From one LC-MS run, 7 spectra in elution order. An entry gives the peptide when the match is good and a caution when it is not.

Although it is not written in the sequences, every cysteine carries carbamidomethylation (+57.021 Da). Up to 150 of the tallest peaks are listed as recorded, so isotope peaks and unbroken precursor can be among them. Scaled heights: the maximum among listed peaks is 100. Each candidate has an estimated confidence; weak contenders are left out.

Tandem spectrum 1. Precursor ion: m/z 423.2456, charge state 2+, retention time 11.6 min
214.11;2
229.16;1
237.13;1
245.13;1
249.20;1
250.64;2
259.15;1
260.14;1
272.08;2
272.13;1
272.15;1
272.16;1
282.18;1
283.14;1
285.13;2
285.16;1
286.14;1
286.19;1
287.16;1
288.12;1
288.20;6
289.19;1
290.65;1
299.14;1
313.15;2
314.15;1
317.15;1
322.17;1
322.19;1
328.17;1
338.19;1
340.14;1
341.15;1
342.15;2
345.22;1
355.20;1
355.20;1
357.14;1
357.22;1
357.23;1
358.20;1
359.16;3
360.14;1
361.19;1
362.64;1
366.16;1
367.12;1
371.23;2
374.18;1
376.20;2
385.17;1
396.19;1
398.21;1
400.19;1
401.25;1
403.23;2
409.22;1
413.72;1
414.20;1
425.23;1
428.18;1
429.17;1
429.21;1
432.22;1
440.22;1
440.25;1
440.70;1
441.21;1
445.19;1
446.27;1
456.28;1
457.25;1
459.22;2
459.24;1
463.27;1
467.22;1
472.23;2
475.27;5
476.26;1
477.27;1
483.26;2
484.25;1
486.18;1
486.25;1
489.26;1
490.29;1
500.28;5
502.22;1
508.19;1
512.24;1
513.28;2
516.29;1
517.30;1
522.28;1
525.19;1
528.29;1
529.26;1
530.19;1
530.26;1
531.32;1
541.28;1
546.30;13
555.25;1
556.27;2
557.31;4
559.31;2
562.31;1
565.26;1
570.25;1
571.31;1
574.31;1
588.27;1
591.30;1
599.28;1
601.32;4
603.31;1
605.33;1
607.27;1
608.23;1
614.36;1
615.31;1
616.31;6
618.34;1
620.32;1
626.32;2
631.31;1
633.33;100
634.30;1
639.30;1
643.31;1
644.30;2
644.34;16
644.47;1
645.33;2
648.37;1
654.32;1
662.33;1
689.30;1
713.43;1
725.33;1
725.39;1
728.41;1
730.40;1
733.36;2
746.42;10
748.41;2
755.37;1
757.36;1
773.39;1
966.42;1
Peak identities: -
Candidate sequences: not identified
Precursor neutral mass: 844.477 Da

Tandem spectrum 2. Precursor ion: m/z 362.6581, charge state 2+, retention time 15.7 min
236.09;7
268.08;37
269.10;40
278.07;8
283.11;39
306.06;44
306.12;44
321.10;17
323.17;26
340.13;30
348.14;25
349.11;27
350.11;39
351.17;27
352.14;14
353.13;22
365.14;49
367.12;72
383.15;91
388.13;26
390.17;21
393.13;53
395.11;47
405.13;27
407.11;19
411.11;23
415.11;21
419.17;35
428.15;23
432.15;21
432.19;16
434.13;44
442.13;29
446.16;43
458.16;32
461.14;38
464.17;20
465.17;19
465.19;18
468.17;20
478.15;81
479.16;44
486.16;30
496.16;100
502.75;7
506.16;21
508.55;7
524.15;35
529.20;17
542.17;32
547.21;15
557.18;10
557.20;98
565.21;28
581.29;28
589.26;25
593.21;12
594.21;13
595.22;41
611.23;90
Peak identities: -
Candidate sequences: none found
Precursor neutral mass: 723.302 Da

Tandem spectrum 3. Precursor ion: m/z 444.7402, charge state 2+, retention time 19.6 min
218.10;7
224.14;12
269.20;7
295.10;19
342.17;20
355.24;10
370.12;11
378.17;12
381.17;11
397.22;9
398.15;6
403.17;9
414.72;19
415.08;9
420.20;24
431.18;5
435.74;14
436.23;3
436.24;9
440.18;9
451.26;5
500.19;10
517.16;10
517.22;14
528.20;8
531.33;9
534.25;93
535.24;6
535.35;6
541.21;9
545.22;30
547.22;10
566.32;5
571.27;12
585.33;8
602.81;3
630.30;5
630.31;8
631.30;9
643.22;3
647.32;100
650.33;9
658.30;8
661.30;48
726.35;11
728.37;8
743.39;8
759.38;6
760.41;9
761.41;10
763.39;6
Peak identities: -
Candidate sequences: no reliable match
Precursor neutral mass: 887.466 Da

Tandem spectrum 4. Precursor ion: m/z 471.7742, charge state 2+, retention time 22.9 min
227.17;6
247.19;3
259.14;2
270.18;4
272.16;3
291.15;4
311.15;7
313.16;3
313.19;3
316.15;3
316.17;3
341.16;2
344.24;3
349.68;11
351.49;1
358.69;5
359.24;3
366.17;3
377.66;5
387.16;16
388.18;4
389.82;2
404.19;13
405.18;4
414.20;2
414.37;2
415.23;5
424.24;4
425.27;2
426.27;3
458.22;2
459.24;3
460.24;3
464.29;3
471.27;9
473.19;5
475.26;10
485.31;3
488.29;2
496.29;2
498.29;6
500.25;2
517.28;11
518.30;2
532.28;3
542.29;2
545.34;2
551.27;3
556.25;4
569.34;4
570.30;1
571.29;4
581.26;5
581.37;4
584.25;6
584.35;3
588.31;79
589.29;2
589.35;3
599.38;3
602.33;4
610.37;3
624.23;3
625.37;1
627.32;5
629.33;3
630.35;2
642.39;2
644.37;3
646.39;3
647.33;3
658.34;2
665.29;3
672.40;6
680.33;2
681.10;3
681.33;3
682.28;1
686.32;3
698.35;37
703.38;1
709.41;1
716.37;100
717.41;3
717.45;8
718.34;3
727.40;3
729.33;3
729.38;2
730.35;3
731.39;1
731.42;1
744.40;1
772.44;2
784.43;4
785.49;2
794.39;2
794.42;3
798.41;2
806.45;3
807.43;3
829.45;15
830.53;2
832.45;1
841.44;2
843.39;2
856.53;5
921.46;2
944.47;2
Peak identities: -
Candidate sequences: unidentified
Precursor neutral mass: 941.534 Da

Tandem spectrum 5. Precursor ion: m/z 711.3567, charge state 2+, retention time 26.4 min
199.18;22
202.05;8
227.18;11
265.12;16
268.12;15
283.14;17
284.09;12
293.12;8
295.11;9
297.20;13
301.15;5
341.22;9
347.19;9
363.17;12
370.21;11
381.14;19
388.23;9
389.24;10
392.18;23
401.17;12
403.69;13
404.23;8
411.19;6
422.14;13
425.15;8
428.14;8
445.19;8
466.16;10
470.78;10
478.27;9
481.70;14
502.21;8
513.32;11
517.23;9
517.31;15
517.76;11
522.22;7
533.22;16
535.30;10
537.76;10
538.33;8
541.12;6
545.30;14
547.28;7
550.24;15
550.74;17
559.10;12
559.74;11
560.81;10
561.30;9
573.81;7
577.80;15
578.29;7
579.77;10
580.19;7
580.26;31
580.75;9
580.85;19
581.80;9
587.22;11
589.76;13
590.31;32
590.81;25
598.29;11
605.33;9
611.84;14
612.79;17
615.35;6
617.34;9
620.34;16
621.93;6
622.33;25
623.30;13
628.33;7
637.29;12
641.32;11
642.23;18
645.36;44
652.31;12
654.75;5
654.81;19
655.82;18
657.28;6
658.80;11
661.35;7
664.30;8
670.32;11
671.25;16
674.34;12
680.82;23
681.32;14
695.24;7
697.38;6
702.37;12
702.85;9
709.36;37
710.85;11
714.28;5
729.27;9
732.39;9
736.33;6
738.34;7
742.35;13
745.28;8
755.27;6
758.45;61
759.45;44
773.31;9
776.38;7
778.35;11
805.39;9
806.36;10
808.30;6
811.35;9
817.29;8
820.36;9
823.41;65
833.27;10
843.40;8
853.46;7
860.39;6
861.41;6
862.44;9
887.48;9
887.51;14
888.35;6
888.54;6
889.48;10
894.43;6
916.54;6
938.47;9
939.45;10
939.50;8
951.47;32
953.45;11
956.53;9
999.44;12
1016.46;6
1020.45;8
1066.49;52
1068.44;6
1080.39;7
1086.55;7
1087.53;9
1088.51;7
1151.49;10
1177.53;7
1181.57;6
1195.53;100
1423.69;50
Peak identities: -
Candidate sequences: unidentified
Precursor neutral mass: 1420.699 Da

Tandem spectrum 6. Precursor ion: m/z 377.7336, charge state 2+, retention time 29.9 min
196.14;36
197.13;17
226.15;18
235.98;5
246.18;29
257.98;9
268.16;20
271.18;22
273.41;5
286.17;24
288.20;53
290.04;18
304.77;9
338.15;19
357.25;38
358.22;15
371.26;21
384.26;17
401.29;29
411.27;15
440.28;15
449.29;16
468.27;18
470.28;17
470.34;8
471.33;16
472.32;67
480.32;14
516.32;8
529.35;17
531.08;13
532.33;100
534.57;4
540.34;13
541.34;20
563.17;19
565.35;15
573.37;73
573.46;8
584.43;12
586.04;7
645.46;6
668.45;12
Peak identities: 271.18 -> y2-NH3, 288.20 -> y2, 384.26 -> y3-NH3, 401.29 -> y3, 472.32 -> y4
Candidate sequences: {"GAGPAIIR": 0.50, "another sequence or form": 0.50}
Precursor neutral mass: 753.453 Da

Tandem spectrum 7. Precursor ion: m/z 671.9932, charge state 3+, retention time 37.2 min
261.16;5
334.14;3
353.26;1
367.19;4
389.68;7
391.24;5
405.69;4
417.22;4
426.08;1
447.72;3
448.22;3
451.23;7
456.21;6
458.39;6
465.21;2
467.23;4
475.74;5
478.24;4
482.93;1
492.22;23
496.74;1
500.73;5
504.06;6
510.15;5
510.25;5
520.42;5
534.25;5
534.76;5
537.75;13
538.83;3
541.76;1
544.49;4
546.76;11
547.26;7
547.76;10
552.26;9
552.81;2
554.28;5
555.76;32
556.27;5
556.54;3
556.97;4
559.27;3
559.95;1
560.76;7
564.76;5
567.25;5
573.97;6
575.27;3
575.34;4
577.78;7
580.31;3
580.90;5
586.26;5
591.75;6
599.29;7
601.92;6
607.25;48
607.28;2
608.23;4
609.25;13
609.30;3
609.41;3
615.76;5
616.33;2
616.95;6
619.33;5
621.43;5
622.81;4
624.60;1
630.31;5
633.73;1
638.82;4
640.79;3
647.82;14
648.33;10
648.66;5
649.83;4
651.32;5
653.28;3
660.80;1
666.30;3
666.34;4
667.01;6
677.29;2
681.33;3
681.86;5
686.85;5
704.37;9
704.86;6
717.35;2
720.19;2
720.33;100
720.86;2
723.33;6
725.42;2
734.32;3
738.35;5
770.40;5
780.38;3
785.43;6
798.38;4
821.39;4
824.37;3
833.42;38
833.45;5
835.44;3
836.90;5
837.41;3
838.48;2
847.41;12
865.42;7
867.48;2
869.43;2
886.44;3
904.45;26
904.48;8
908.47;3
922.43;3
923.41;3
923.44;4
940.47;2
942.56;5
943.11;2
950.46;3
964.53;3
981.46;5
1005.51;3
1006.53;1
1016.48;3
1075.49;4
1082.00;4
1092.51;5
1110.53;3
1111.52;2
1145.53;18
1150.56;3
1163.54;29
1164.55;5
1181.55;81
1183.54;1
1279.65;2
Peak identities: -
Candidate sequences: no confident match
Precursor neutral mass: 2012.958 Da

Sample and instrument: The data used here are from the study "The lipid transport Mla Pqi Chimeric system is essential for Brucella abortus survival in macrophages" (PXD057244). Biological source: Brucella abortus. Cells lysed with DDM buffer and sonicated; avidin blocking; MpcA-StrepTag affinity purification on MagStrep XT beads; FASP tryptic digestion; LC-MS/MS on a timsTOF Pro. Recorded for this sample: material: cell lysate; extract: Strep-tag affinity pull-down of MpcA (MagStrep XT beads). Enzyme used for proteolysis: trypsin. Analysis was carried out on timsTOF Pro.